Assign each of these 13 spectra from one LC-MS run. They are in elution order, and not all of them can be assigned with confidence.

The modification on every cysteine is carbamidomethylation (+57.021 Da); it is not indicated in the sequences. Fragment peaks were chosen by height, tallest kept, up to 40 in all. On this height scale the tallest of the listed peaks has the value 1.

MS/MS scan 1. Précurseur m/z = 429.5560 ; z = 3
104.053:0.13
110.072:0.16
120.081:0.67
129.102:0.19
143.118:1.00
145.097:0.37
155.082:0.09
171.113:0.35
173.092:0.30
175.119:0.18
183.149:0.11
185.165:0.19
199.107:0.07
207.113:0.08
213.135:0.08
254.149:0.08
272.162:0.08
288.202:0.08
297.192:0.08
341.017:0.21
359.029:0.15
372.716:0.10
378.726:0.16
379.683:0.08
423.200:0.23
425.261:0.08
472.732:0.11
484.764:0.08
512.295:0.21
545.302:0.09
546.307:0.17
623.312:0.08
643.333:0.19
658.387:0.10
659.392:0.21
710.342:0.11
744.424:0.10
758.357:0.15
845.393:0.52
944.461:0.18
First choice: GLTAVSDMSHIR - almost certain
Chemical formula: C53H91N17O18S
Calculated monoisotopic mass: 1285.6449 Da
Peak identities:
  104.053 imm M
  110.072 imm H
  143.118 a2
  145.097 TA-CO internal
  155.082 TA-H2O internal
  171.113 b2
  173.092 TA internal
  175.119 y1
  213.135 y3++
  254.149 b3-H2O
  272.162 b3
  288.202 y2
  379.683 y6++
  423.200 y7++
  425.261 y3
  472.732 y8++
  512.295 y4
  643.333 y5
  758.357 y6
  845.393 y7
  944.461 y8

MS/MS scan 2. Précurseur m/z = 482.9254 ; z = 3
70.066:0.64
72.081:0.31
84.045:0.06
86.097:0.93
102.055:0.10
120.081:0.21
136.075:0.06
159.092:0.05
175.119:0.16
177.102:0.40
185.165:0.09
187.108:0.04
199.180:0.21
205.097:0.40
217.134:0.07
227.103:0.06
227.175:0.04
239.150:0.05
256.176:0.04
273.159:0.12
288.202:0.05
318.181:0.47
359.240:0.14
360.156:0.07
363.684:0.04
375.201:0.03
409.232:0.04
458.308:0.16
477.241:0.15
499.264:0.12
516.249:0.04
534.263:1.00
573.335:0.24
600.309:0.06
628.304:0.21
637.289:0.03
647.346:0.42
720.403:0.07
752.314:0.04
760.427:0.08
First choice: GVEIGDGFDVVALR - highly likely
Chemical formula: C64H103N17O21
Calculated monoisotopic mass: 1445.7514 Da
Peak identities:
  72.081 imm V
  84.045 imm E-H2O
  86.097 imm L/I
  102.055 imm E
  120.081 imm F
  175.119 y1
  288.202 y2
  359.240 y3
  458.308 y4
Further peaks fit a co-eluting peptide: GFLIGGTSGR, 2+, precursor 482.76. Ions: b2 205.097, b3 318.181, y5 477.241, y6 534.263, y7 647.346, y8 760.427

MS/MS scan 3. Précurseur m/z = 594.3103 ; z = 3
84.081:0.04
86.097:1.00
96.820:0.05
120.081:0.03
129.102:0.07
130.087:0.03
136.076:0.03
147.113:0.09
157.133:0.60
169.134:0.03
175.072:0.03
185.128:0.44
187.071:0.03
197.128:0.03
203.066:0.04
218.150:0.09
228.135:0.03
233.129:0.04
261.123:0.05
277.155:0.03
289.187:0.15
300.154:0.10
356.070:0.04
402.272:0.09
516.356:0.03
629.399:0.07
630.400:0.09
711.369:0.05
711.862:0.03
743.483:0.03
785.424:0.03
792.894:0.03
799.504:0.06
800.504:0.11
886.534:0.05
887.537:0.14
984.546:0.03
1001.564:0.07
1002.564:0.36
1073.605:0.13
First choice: VPYVGVDKDNLAEFSK - about even
Peak identities:
  84.081 imm K-NH3
  86.097 imm L/I
  120.081 imm F
  129.102 y1-H2O
  130.087 y1-NH3
  136.076 imm Y
  147.113 y1
  169.134 a2
  197.128 b2
  711.369 y13++
  792.894 y14++
Further peaks fit a co-eluting peptide: LADSGLNIIAAK, 2+, precursor 593.35. Ions: b2 185.128, y2 218.150, y3 289.187, b3 300.154, y4 402.272, y6 629.399, y8 799.504, y9 886.534, y10 1001.564

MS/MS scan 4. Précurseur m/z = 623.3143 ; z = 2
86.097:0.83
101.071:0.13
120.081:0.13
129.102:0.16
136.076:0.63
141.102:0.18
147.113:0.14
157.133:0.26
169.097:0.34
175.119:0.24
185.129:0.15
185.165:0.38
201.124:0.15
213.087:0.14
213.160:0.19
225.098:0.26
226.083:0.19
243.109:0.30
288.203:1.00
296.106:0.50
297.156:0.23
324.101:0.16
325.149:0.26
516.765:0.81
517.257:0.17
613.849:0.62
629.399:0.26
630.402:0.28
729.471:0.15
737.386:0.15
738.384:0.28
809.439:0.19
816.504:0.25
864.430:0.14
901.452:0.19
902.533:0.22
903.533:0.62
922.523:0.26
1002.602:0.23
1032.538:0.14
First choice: CYLETTAFLK - highly likely
Chemical formula: C57H88N12O17S
Calculated monoisotopic mass: 1244.6111 Da
Peak identities:
  86.097 imm L/I
  120.081 imm F
  129.102 y1-H2O
  136.076 imm Y
  147.113 y1
  296.106 a2
  324.101 b2
  809.439 y7
  922.523 y8

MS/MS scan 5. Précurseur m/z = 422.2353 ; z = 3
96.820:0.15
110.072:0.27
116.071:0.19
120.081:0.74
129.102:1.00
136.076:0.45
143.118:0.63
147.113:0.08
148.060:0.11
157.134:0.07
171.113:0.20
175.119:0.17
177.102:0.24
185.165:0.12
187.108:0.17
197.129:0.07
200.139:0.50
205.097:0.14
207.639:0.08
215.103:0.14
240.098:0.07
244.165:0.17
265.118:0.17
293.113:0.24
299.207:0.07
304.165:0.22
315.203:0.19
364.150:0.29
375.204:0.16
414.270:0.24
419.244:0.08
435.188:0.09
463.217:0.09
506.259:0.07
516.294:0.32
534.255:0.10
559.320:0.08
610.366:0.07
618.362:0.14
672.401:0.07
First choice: AVYEAIGFVAKP - almost certain
Chemical formula: C61H93N13O16
Calculated monoisotopic mass: 1263.6863 Da
Peak identities:
  116.071 y1
  120.081 imm F
  136.076 imm Y
  143.118 a2
  171.113 b2
  207.639 y4++
  244.165 y2
  299.207 VAK internal
  304.165 GFV internal
  315.203 y3
  364.150 YEA internal
  375.204 GFVA internal
  414.270 y4
  463.217 b4
  506.259 a5
  534.255 b5
  618.362 y6

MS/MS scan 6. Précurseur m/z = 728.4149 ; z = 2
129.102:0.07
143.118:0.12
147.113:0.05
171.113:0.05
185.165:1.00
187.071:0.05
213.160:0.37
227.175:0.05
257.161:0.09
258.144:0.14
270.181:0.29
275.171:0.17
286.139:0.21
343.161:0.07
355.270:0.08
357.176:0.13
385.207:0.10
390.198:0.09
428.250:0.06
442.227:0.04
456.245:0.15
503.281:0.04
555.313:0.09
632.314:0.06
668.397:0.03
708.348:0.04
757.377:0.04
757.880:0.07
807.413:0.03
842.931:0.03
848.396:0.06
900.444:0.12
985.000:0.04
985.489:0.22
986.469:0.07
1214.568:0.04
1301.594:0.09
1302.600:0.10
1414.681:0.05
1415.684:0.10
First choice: IILVQGSIPEMQK - highly likely
Chemical formula: C65H114N16O19S
Calculated monoisotopic mass: 1454.8167 Da
Peak identities:
  129.102 y1-H2O
  147.113 y1
  227.175 b2
  257.161 y2-H2O
  258.144 y2-NH3
  275.171 y2
  632.314 y5
Further peaks fit a co-eluting peptide: IVGIDAVVLSTQHSEEIDQK, 3+, precursor 727.72. Ions: b2 213.160, b3 270.181, y3 390.198, y4 503.281, b7 668.397, y7 848.396, y10 1214.568, y11 1301.594, y12 1414.681

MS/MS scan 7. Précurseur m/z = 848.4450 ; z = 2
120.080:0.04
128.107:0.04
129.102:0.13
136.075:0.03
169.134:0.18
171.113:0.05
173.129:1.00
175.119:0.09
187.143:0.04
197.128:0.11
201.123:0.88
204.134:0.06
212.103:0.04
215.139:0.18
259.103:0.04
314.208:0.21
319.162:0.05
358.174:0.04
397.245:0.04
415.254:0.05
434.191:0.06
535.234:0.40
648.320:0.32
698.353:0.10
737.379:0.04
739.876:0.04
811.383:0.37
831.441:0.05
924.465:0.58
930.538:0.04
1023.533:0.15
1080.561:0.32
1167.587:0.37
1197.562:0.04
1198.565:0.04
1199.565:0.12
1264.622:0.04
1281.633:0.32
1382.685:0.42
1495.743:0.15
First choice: TVLTNSGVLYITDDGK - almost certain
Chemical formula: C74H122N18O27
Calculated monoisotopic mass: 1694.8727 Da
Peak identities:
  129.102 y1-H2O
  136.075 imm Y
  173.129 a2
  187.143 LT-CO internal
  197.128 LT-H2O internal
  201.123 b2
  204.134 y2
  215.139 LT internal
  259.103 NSG internal
  314.208 b3
  319.162 y3
  358.174 NSGV internal
  397.245 b4-H2O
  415.254 b4
  434.191 y4
  535.234 y5
  648.320 y6
  739.876 y14-NH3++
  811.383 y7
  924.465 y8
  1023.533 y9
  1080.561 y10
  1167.587 y11
  1264.622 y12-NH3
  1281.633 y12
  1382.685 y13
  1495.743 y14

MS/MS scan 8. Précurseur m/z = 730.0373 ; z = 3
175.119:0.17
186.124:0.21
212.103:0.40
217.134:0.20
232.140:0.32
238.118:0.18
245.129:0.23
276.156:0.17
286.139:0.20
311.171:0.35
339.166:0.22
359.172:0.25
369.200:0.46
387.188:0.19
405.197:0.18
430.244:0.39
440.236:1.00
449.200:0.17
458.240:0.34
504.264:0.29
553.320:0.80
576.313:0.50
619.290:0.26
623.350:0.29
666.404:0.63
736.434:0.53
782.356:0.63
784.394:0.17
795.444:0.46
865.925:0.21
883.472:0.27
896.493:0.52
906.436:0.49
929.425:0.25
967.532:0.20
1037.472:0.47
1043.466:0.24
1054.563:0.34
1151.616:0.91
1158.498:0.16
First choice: FPNVYGIDMPSATELIAHGR - highly likely
Chemical formula: C98H150N26O29S
Calculated monoisotopic mass: 2187.0783 Da
Peak identities:
  175.119 y1
  212.103 PN internal
  217.134 a2
  232.140 y2
  245.129 b2
  286.139 GID internal
  311.171 PNV internal
  359.172 b3
  369.200 y3
  430.244 a4
  440.236 y4
  449.200 YGID internal
  458.240 b4
  553.320 y5
  576.313 y11++
  666.404 y6
  784.394 y15++
  795.444 y7
  865.925 y16++
  896.493 y8
  906.436 b8
  967.532 y9
  1037.472 b9
  1054.563 y10
  1151.616 y11

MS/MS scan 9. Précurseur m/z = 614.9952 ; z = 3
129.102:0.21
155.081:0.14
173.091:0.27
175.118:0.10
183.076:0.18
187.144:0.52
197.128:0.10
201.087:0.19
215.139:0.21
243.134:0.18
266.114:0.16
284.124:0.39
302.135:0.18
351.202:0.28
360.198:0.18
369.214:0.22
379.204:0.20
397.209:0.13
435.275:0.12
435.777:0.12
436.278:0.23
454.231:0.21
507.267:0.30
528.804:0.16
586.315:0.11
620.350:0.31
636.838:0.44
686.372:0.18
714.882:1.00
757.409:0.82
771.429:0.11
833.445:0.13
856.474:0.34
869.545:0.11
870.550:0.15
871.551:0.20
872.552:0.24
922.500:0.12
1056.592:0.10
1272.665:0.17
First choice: EATIGVTDSLVHLFANR - almost certain
Chemical formula: C81H131N23O26
Calculated monoisotopic mass: 1841.9636 Da
Peak identities:
  173.091 a2
  175.118 y1
  183.076 b2-H2O
  187.144 TI-CO internal
  197.128 TI-H2O internal
  201.087 b2
  215.139 TI internal
  284.124 b3-H2O
  302.135 b3
  360.198 y3
  379.204 y6++
  397.209 b4-H2O
  454.231 b5-H2O
  507.267 y4
  528.804 y9++
  586.315 y10++
  620.350 y5
  636.838 y11++
  686.372 y12++
  714.882 y13++
  757.409 y6
  771.429 y14++
  856.474 y7
  1056.592 y9
  1272.665 y11

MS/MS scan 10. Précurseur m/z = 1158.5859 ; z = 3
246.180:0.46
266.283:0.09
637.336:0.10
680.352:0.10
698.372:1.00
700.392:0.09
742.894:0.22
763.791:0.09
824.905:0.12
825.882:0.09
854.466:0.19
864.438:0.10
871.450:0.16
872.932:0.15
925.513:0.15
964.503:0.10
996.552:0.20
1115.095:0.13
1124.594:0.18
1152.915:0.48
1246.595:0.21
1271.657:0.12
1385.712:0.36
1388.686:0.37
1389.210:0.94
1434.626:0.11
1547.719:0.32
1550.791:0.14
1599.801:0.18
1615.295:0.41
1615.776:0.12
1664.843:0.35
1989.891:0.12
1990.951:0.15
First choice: ELEETIRPYDMGITLLDVNFQAARPPEEVK - highly likely
Chemical formula: C154H245N39O50S
Calculated monoisotopic mass: 3472.7548 Da
Peak identities:
  246.180 y2
  680.352 y6-H2O
  698.372 y6
  742.894 y13++
  824.905 b14++
  854.466 y7
  871.450 b7
  872.932 b15-NH3++
  925.513 y8
  996.552 y9
  1124.594 y10
  1152.915 prec-NH3+++
  1246.595 b10
  1271.657 y11
  1385.712 y12
  1388.686 b24++
  1547.719 b13
  1599.801 y14

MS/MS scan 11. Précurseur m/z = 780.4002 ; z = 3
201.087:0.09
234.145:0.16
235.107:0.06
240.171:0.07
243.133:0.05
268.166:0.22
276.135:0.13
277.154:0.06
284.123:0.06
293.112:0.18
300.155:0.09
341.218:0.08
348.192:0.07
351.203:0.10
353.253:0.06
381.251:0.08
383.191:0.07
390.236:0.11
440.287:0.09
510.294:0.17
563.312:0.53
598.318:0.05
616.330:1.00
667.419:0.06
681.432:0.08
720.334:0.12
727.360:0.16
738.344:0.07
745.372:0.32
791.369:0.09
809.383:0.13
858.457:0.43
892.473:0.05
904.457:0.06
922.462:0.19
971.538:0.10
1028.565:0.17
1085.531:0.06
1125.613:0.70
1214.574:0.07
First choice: EAVFQYALYEPGLLEPEGVSK - almost certain
Chemical formula: C109H163N23O34
Calculated monoisotopic mass: 2338.1733 Da
Peak identities:
  201.087 b2
  234.145 y2
  235.107 YA internal
  243.133 LE internal
  268.166 PGL internal
  276.135 FQ internal
  277.154 LY internal
  284.123 EPG internal
  293.112 YE internal
  300.155 b3
  348.192 YAL internal
  381.251 PGLL internal
  383.191 PEGV internal
  390.236 y4
  510.294 PGLLE internal
  563.312 y11++
  598.318 y6-H2O
  616.330 y6
  720.334 b6-H2O
  727.360 y7-H2O
  738.344 b6
  745.372 y7
  791.369 b7-H2O
  809.383 b7
  858.457 y8
  904.457 b8-H2O
  922.462 b8
  971.538 y9
  1028.565 y10
  1085.531 b9
  1125.613 y11
  1214.574 b10

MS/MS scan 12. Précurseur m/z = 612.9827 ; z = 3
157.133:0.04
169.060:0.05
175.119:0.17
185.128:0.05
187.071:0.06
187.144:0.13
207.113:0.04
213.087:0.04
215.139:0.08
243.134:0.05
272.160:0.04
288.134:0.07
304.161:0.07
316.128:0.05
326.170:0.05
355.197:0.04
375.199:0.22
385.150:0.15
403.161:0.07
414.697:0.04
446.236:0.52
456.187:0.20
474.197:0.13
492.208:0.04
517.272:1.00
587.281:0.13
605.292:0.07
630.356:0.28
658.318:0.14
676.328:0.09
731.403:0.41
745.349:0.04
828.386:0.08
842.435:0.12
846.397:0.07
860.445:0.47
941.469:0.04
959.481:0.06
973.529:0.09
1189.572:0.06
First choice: EGFSALASTIETLAAAER - almost certain
Chemical formula: C79H129N21O29
Calculated monoisotopic mass: 1835.9265 Da
Peak identities:
  157.133 AL-CO internal
  169.060 b2-H2O
  175.119 y1
  185.128 AL internal
  187.071 b2
  187.144 TI-CO internal
  215.139 TI internal
  243.134 IE internal
  272.160 SAL internal
  304.161 y2
  316.128 b3-H2O
  375.199 y3
  403.161 b4-H2O
  446.236 y4
  474.197 b5-H2O
  492.208 b5
  517.272 y5
  587.281 b6-H2O
  605.292 b6
  630.356 y6
  658.318 b7-H2O
  676.328 b7
  731.403 y7
  745.349 b8-H2O
  842.435 y8-H2O
  846.397 b9-H2O
  860.445 y8
  959.481 b10-H2O
  973.529 y9
  1189.572 b12-H2O

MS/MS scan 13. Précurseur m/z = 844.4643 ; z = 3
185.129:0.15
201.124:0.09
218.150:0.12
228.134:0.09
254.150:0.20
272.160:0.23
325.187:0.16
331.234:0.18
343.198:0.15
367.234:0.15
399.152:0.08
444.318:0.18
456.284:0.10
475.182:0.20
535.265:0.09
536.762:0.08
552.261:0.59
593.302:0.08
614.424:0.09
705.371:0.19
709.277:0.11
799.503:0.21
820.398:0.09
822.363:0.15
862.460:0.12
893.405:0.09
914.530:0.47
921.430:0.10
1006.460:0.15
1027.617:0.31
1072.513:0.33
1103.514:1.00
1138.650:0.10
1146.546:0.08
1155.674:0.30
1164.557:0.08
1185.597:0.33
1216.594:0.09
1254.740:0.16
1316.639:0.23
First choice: AISIAPDFDYALVQIDGQAVILAK - almost certain
Chemical formula: C117H187N27O35
Calculated monoisotopic mass: 2530.3683 Da
Peak identities:
  185.129 b2
  201.124 y2-NH3
  218.150 y2
  228.134 VQ internal
  254.150 b3-H2O
  272.160 b3
  331.234 y3
  367.234 b4-H2O
  444.318 y4
  456.284 b5
  475.182 PDFD internal
  614.424 y6
  799.503 y8
  914.530 y9
  1027.617 y10
  1138.650 y11-NH3
  1146.546 b11-H2O
  1155.674 y11
  1164.557 b11
  1254.740 y12

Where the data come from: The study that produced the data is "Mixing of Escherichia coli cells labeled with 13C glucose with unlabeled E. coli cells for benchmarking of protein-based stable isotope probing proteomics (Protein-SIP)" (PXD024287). Source organism: Escherichia coli. Benchmark for protein-based stable isotope probing (Protein-SIP) algorithms. Escherichia coli was grown to near-complete labeling on M9 glucose in which 1% or 10% of the glucose was single-carbon (13C2) or fully labeled (13C1-6) 13C glucose, in triplicate cultures. Labeled cells were then mixed with unlabeled cells at fixed ratios (50% to 99% unlabeled) to test quantification of partial labeling. Digestion enzyme: trypsin. The mass spectrometer used was Q Exactive Plus, with HCD as the fragmentation method.